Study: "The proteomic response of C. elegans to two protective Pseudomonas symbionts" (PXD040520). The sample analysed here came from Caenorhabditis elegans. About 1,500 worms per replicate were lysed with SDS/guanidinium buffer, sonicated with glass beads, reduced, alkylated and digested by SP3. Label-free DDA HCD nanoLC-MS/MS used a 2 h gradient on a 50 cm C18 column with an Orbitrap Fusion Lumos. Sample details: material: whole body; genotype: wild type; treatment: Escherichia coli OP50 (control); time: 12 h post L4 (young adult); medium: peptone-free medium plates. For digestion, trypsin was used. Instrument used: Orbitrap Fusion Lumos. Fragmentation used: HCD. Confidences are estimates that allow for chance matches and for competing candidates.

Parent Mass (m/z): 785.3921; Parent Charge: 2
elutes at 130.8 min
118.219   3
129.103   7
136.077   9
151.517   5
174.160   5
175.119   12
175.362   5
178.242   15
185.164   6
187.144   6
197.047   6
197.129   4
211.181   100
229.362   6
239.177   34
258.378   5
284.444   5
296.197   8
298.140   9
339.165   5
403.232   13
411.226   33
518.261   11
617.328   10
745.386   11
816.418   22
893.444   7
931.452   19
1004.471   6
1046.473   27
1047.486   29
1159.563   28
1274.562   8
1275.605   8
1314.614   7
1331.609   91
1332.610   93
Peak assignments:
* 175.12 = y1
* 211.18 = a2
* 239.18 = b2
* 296.20 = b3
* 403.23 = y3
* 411.23 = b4
* 518.26 = y4
* 617.33 = y5
* 745.39 = y6
* 816.42 = y7
* 931.45 = y8
* 1046.47 = y9
* 1159.56 = y10
* 1331.61 = y12
* 1332.61 = y12 isotope
Best hit: (+26)-LVGDLDDAQVDVER
Posterior probability: 80%
Neutral mass: 1568.770 Da